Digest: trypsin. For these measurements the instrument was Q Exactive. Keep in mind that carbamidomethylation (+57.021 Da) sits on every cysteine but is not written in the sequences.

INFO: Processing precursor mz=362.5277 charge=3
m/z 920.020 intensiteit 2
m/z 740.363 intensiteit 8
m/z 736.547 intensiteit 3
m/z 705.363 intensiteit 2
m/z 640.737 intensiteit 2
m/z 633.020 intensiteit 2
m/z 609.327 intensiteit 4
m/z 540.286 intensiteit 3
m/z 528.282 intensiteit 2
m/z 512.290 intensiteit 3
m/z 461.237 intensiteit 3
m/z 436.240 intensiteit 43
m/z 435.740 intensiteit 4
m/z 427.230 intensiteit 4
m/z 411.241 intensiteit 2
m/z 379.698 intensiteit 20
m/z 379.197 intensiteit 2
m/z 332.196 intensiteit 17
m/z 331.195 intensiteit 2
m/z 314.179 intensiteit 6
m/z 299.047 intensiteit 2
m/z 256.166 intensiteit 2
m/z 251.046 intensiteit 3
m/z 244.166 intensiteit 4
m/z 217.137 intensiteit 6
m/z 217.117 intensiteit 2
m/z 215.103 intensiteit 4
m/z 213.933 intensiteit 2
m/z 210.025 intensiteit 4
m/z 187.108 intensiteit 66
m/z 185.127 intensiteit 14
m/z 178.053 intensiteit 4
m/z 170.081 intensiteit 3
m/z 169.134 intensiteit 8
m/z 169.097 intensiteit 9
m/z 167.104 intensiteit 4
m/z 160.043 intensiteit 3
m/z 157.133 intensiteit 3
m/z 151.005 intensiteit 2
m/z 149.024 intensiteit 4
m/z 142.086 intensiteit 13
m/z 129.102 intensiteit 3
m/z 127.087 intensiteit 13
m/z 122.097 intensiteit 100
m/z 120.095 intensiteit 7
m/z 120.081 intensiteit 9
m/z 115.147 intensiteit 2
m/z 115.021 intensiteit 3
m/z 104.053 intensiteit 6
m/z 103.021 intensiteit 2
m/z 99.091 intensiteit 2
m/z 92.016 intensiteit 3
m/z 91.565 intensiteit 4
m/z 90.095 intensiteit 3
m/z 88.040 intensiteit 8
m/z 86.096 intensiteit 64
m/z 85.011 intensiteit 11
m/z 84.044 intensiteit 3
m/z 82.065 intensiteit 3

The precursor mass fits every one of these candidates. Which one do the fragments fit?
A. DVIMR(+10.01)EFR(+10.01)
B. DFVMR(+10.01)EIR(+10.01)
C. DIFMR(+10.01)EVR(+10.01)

A, peptide DVIMR(+10.01)EFR(+10.01). Matched b and y ions stand at 7 for A, 1 for B and 1 for C.

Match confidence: 99%
Fragment matches:
- 84.04: immonium E-18
- 86.10: immonium L/I
- 88.04: a1
- 104.05: immonium M
- 120.08: immonium F
- 185.13: y1
- 187.11: a2
- 215.10: b2
- 314.18: y4(2+)
- 332.20: y2
- 379.70: y5(2+)
- 411.24: int. IMR(+10.01)
- 436.24: y6(2+)
- 461.24: y3
- 540.29: int. IMR(+10.01)E